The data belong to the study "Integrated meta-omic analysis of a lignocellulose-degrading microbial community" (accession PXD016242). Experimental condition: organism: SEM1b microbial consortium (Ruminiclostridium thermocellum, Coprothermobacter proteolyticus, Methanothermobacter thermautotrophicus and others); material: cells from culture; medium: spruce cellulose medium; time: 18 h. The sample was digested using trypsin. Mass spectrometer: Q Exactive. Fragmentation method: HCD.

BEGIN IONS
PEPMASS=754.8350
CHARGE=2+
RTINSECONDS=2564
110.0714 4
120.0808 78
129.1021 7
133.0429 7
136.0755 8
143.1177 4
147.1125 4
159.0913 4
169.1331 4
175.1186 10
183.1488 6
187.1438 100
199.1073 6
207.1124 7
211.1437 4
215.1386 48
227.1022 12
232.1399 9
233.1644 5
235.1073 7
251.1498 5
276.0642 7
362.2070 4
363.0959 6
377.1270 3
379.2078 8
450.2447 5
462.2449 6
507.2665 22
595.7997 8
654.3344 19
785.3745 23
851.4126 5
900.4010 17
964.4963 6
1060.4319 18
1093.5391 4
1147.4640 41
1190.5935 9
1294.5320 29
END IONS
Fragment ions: 175.1186 = y1 | 232.1399 = y2 | 379.2078 = y3 | 450.2447 = y4 | 507.2665 = y5 | 654.3344 = y6 | 785.3745 = y7 | 900.4010 = y8 | 1060.4319 = y9 | 1147.4640 = y10 | 1294.5320 = y11 | 215.1386 = b2 | 362.2070 = b3 | 187.1438 = a2 | 207.1124 = internal FS-CO | 235.1073 = internal FS | 276.0642 = internal C[+57.0215]D | 363.0959 = internal SC[+57.0215]D | 120.0808 = Imm-F | 133.0429 = Imm-C(cam)
Proposed peptides:
  TLFSC[+57.0215]DMFGAFGR | 0.99
Modifications: carbamidomethylation on C5
Elemental formula: C67H97N17O19S2
Share of listed intensity explained: 80%
Cleavages seen: 11 of 12
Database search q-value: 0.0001